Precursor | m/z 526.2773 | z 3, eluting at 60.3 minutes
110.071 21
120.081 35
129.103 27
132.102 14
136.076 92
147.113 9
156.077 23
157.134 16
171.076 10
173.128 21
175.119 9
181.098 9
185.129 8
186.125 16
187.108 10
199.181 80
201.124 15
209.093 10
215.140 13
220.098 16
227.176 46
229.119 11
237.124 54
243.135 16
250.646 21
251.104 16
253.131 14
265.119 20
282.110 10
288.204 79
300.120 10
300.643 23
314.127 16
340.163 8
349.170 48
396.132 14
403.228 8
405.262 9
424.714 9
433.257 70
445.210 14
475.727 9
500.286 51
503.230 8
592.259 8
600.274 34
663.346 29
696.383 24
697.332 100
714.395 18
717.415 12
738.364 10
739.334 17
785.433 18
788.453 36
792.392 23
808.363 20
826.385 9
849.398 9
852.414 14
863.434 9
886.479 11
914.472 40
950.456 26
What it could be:
* RIYPPSAEYPDLR (almost certain, 99%)
PTMs: none | Elemental formula: C72H109N19O21 | Precursor error: +3.5 ppm | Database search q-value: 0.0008 | Protein: Creatine kinase U-type, mitochondrial (ckmt1, Q7ZUN7) | Location: 46-58 | Organism: Danio rerio | Precursor neutral mass: 1575.810 Da | Residues whose order the peaks leave open: R1-Y3
Peak annotations: Imm-Y at 136.08, y(1) at 175.12, y(4)(2+) at 250.65, y(2) at 288.20, y(3) at 403.23, a(3) at 405.26, b(3) at 433.26, internal-YPPS at 445.21, y(8)(2+) at 475.73, y(4) at 500.29, y(5) at 663.35, b(6)-H2O at 696.38, b(6) at 714.40, b(7) at 785.43, y(6) at 792.39, y(7) at 863.43, a(8) at 886.48, b(8) at 914.47, y(8) at 950.46

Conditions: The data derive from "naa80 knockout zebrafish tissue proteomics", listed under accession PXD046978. Source species: Danio rerio. Sample conditions: material: gut; genotype: wild type. Enzyme used for proteolysis: trypsin. Run on Orbitrap Exploris 480, fragmented with HCD.